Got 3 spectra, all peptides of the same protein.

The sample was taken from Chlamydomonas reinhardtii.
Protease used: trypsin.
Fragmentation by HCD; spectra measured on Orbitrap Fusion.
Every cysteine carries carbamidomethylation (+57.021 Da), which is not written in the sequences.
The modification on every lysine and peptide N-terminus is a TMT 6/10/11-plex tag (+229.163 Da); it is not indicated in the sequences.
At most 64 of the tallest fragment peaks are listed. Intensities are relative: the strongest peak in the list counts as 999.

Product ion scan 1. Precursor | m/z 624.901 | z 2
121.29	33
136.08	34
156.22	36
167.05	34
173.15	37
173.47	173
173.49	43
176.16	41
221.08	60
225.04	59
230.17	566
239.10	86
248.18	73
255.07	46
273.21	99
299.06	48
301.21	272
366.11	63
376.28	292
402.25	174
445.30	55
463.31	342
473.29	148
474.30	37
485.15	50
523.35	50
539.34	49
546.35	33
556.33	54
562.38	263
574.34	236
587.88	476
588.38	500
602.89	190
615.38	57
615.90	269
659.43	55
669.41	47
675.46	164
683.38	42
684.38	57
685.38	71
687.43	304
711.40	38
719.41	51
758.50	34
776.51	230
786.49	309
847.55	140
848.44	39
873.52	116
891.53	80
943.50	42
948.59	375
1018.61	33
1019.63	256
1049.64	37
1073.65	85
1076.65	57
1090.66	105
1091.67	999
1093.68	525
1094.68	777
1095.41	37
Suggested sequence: ATATLVSK (secure)
Assigned peaks:
230.17	tag ion
273.21	a1
301.21	b1
376.28	y1
402.25	b2
445.30	a3
463.31	y2
473.29	b3
546.35	a4
556.33	b4-H2O
562.38	y3
574.34	b4
615.90	parent-H2O^2+
659.43	a5
669.41	b5-H2O
675.46	y4
687.43	b5
758.50	y5-H2O
776.51	y5
786.49	b6
847.55	y6
873.52	b7
948.59	y7

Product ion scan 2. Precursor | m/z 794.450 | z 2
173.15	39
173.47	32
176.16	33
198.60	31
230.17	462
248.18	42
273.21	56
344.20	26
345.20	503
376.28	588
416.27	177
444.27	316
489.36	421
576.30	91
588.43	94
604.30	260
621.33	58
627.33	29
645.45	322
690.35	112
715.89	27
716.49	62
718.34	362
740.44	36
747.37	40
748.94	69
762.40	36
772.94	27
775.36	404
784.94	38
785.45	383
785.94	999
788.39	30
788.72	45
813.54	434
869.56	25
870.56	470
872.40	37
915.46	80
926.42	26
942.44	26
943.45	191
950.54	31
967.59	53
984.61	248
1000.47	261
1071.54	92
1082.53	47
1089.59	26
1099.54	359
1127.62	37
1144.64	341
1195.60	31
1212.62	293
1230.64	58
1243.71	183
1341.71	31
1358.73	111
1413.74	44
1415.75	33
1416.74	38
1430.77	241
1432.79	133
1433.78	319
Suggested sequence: DVCNGPAGVLK (secure)
Assigned peaks:
230.17	tag ion
345.20	b1
376.28	y1
416.27	a2
444.27	b2
489.36	y2
576.30	a3
588.43	y3
604.30	b3
645.45	y4
690.35	a4
716.49	y5
718.34	b4
775.36	b5
785.45	parent-H2O^2+
785.94	parent-NH3^2+
813.54	y6
870.56	y7
915.46	a7
926.42	b7-NH3
943.45	b7
967.59	y8-NH3
984.61	y8
1000.47	b8
1071.54	a9
1099.54	b9
1144.64	y9
1195.60	b10-NH3
1212.62	b10
1243.71	y10

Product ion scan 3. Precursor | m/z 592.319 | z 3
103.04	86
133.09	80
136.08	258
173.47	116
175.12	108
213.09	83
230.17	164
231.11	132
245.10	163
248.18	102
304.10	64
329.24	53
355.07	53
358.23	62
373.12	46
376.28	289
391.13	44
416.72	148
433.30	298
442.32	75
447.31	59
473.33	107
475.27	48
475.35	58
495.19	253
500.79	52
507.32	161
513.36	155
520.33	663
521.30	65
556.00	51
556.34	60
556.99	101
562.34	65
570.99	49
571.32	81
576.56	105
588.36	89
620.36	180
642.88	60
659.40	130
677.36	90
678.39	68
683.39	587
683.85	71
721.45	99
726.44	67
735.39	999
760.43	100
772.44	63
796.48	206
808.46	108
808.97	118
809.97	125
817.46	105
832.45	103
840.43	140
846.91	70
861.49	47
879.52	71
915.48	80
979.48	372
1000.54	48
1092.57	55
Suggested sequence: QYVDPM[Oxidation]IYSGK (secure)
Assigned peaks:
136.08	imm(Y)
213.09	internal DP
230.17	tag ion
245.10	internal PM[Oxidation]
358.23	b1
376.28	y1
433.30	y2
520.33	y3
570.99	parent-CH4SO^3+
571.32	parent-CH4SO^3+ isotope
620.36	b3
683.39	y4
735.39	b4
796.48	y5
832.45	b5
879.52	y6-CH4SO
915.48	b6-CH4SO
979.48	b6

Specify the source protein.
Pherophorin domain-containing protein (CHLRE_02g095150v5, A0A2K3E1Y4).

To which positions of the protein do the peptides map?
DVCNGPAGVLK (91-101), QYVDPMIYSGK (200-210), ATATLVSK (742-749).

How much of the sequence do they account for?
Sequence coverage: 30/1094 residues, 3%.